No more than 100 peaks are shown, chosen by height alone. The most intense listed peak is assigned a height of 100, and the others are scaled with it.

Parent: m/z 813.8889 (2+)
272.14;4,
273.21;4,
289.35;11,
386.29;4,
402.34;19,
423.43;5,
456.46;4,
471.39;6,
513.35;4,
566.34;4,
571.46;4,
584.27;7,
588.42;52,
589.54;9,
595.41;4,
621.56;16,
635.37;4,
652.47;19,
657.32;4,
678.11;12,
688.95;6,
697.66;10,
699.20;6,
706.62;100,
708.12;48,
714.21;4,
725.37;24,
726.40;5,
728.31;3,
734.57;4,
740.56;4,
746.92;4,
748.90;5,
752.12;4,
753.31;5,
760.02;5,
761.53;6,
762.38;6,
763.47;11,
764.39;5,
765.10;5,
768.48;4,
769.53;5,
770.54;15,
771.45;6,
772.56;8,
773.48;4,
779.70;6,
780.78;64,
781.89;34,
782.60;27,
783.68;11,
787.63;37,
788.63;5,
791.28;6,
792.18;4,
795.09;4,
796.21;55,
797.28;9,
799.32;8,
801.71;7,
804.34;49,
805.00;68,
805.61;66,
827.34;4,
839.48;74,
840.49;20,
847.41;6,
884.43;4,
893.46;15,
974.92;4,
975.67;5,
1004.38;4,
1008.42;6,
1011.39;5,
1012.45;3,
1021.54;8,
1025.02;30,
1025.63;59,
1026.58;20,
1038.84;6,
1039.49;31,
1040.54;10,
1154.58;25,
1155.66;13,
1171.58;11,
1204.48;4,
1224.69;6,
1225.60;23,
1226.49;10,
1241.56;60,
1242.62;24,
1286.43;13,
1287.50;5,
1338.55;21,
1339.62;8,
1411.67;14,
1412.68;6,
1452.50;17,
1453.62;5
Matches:
  SQGLSEWGGHWLNR - secure
Mods: none; Formula: C72H103N23O21; Monoisotopic mass: 1625.7699 Da; Precursor error: -4.1 ppm; Explained intensity: 55%; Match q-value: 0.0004; Residues whose order the peaks leave open: S1-Q2
Marked peaks: 272.14 y2-NH3, 273.21 b3, 289.35 y2, 386.29 b4, 402.34 y3, 513.35 y8^2, 584.27 b6-H2O, 588.42 y4, 589.54 y4 isotope, 621.56 y10^2, 678.11 y11^2, 706.62 y12^2, 725.37 y5, 726.40 y5 isotope, 770.54 y13^2 or b7-H2O, 782.60 y6, 783.68 y6 isotope, 805.00 precursor-H2O^2, 827.34 b8-H2O, 839.48 y7, 840.49 y7 isotope, 884.43 b9-H2O, 1008.42 y8-NH3, 1021.54 b10-H2O, 1025.63 y8, 1026.58 y8 isotope, 1039.49 b10, 1040.54 b10 isotope, 1154.58 y9, 1155.66 y9 isotope, 1225.60 b11, 1226.49 b11 isotope, 1241.56 y10, 1242.62 y10 isotope, 1338.55 b12, 1339.62 b12 isotope, 1411.67 y12, 1412.68 y12 isotope, 1452.50 b13, 1453.62 b13 isotope

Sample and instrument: Organisms in this study: Bathymodiolus thermophilus and Bathymodiolus azoricus. Cleavage enzyme: trypsin. Fragment m/z values are accurate only to about 0.5.